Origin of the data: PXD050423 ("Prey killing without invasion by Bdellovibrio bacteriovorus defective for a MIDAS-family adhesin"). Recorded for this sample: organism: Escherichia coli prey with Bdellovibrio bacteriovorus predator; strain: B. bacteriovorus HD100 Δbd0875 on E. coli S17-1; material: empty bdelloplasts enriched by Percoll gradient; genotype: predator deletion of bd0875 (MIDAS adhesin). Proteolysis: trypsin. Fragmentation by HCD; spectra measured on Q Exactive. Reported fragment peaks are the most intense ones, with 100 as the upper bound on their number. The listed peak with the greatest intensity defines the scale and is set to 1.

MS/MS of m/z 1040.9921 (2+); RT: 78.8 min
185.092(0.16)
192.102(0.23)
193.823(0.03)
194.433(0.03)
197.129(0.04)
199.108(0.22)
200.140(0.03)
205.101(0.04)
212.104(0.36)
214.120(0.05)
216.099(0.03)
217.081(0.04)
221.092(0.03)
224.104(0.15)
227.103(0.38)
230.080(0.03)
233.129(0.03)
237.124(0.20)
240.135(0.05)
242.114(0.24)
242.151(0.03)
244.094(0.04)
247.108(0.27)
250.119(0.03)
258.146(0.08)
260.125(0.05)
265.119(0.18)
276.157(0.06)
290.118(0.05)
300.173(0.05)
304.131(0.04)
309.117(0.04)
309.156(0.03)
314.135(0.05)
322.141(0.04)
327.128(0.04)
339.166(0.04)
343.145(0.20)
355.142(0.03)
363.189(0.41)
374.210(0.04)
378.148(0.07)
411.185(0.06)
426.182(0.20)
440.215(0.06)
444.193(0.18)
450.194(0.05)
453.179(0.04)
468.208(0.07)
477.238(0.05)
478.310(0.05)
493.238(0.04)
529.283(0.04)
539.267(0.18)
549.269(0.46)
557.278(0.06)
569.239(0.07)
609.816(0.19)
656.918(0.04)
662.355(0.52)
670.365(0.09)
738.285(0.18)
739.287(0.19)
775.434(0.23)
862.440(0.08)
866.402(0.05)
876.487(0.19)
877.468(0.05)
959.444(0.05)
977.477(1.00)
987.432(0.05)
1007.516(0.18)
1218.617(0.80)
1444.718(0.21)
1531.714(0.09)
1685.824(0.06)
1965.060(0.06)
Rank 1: YTMGPSPEPNMTILWSEK
Confidence in the match: very strong, 99%
Could also be: none found
Modifications: none; Neutral mass: 2079.970 Da; Peptide ends: one end was not made by the enzyme; Order not fixed by the main ion series: P5-S6, P7-E8, P9-N10, E17-K18
Fragment assignments:
m/z 276.157: y2
m/z 363.189: y3
m/z 549.269: y4
m/z 662.355: y5
m/z 775.434: y6
m/z 876.487: y7
m/z 1007.516: y8
m/z 1218.617: y10
m/z 609.816: y10^2
m/z 1444.718: y12
m/z 1685.824: y15
m/z 959.444: y17^2
m/z 265.119: b2
m/z 453.179: b4
m/z 258.146: y2-H2O
m/z 247.108: b2-H2O
m/z 378.148: b3-H2O
m/z 237.124: a2
m/z 185.092: int. PS
m/z 199.108: int. PE-CO
m/z 212.104: int. PN
m/z 217.081: int. SE
m/z 224.104: int. GPS-H2O
m/z 227.103: int. PE
m/z 242.114: int. GPS
m/z 290.118: int. TMG
m/z 300.173: int. LW
m/z 314.135: int. SPE
m/z 339.166: int. GPSP
m/z 343.145: int. PNM
m/z 411.185: int. PSPE
m/z 444.193: int. PNMT
m/z 557.278: int. PNMTI
m/z 569.239: int. PEPNM
m/z 670.365: int. PNMTIL